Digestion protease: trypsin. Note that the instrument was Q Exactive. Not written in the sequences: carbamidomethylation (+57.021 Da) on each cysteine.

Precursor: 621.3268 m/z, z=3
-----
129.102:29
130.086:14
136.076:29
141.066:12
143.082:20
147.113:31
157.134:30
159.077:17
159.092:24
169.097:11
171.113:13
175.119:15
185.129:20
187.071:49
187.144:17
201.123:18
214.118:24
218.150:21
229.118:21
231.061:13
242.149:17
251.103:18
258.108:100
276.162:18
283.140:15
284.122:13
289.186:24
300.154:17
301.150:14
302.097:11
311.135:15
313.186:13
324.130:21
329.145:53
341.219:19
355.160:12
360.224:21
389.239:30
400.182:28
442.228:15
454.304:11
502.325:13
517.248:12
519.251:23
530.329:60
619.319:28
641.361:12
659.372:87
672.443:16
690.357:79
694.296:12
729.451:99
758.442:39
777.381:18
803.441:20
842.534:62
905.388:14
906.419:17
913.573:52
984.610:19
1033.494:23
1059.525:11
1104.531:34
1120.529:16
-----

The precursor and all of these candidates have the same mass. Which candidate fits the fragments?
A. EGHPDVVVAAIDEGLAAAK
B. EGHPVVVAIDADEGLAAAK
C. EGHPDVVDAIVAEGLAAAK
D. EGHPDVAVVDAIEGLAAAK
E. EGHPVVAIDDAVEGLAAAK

Option E: EGHPVVAIDDAVEGLAAAK. b and y ions matched: 8 for A, 9 for B, 10 for C, 8 for D and 16 for E.

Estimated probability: 0.98
What each peak is: 659.372 [y7]; 690.357 [b7]; 530.329 [y6]; 187.071 [b2]; 758.442 [y8]; 1104.531 [b11]; 147.113 [y1]; 129.102 [y1-H2O]; 619.319 [b6]; 214.118 [internal-AAA]; 289.186 [y3]; 1033.494 [b10]; 218.150 [y2]; 324.130 [b3]; 360.224 [y4]; 803.441 [b8]; 201.123 [y2-NH3]; 300.154 [internal-AID]; 242.149 [internal-GLA]; 159.077 [a2]; 130.086 [y1-NH3]; 313.186 [internal-GLAA]; 641.361 [y7-H2O]; 517.248 [b10++]; 302.097 [internal-DDA]; 1059.525 [y11]